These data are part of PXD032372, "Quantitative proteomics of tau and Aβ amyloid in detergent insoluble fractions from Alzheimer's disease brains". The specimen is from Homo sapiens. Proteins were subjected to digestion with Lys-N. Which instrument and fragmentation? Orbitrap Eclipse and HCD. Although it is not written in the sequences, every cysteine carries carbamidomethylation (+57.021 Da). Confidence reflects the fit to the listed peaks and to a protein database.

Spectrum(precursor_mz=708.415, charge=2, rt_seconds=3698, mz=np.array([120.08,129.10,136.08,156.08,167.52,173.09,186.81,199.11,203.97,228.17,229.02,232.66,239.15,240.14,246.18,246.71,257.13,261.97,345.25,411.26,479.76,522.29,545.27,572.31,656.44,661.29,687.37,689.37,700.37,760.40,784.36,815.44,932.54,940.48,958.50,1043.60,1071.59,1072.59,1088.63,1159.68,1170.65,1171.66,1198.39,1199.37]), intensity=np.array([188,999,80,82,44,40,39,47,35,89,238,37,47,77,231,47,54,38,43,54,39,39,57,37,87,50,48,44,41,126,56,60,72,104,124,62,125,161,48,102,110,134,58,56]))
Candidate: KQAGVFEPTIVKV
How sure: firm, 99%
Mods: none | Chemical formula: C66H110N16O18 | Cleavages seen: 7 of 12 | Precursor neutral mass: 1414.815 Da | Residues whose order the peaks leave open: K1-Q2, G4-V5, F6-E7, P8-T9, K12-V13
Peak assignments: imm(F) 120.08, y_2-H2O 228.17, b_2-H2O 239.15, b_2-NH3 240.14, y_2 246.18, int QAG 257.13, y_3 345.25, int PTIV 411.26, b_9++ 479.76, y_6 656.44, b_7 760.40, y_8 932.54, b_9-H2O 940.48, b_9 958.50, a_10 1043.60, b_10 1071.59, y_10 1088.63, y_11 1159.68, b_11 1170.65, b_11 M+1 1171.66